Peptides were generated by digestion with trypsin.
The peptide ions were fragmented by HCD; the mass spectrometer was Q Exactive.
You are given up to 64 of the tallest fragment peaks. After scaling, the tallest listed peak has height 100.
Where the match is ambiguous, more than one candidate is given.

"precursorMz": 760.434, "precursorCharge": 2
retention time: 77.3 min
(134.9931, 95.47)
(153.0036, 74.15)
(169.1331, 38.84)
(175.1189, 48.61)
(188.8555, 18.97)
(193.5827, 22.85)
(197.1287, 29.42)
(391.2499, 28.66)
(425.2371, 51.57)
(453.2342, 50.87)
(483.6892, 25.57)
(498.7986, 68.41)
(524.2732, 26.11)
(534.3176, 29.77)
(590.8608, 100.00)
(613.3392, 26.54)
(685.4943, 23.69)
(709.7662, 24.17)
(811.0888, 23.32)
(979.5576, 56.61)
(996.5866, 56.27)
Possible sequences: {"(pyro)-QLDIAPVVAEAVRR": "90%"}
Modifications: cyclisation to pyroglutamate on the N-terminus
Elemental formula: C67H114N20O20
Matched intensity: 59%
Measured neutral mass: 1518.853 Da
Fragment ions:
175.1189 y1+
197.1287 a2+
425.2371 a4+
453.2342 b4+
498.7986 y9++
524.2732 b5+
534.3176 y10++
590.8608 y11++
613.3392 y5-NH3+
979.5576 y9-NH3+
996.5866 y9+